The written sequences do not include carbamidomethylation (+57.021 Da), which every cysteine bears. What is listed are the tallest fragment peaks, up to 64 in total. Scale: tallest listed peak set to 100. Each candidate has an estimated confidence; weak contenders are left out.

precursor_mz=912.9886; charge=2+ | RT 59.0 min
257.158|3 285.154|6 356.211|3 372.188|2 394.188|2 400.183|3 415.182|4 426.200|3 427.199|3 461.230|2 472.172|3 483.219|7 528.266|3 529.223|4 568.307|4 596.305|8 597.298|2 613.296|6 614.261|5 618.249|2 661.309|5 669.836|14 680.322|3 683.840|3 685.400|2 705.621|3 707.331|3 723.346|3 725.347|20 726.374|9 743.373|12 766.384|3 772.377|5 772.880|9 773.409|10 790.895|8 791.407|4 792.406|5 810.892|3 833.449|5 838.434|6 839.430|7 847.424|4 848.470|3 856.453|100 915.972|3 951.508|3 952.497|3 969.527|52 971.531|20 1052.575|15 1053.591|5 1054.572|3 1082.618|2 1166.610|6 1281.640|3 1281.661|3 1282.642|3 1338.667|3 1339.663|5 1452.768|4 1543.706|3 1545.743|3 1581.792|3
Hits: {"TLNREEIPVNDGIELL": "99%"}
Monoisotopic mass: 1823.9629 Da | Precursor mass error: -0.1 ppm | Explained intensity: 66% | Protein: Exportin-5 (XPO5, Q9HAV4) | Order taken from the database: T1-E6, P8-V9
Fragment matches: y3-H2O at 356.211 | int. NDGI at 400.183 | int. DGIE at 415.182 | int. PVND at 426.200 | int. PVNDG at 483.219 | b5-H2O at 596.305 | b5-NH3 at 597.298 | b12++ at 669.836 | b6-H2O at 725.347 | b13++ at 726.374 | b6 at 743.373 | y7 at 773.409 | b14++ at 790.895 | b7-H2O at 838.434 | b7-NH3 at 839.430 | b7 at 856.453 | y9-H2O at 951.508 | y9-NH3 at 952.497 | y9 at 969.527 | b9 at 1052.575 | y10 at 1082.618 | b10 at 1166.610 | b11 at 1281.640 | b11 iso1 at 1282.642 | b12 at 1338.667

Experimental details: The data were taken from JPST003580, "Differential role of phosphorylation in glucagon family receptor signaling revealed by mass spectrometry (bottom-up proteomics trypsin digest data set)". Sampled organism(s): Homo sapiens. Recorded for this sample: strain: FreeStyle 293-F; material: cells; treatment: glucagon (1-29); dose: 1 µM; time: 10 min. Digested with trypsin.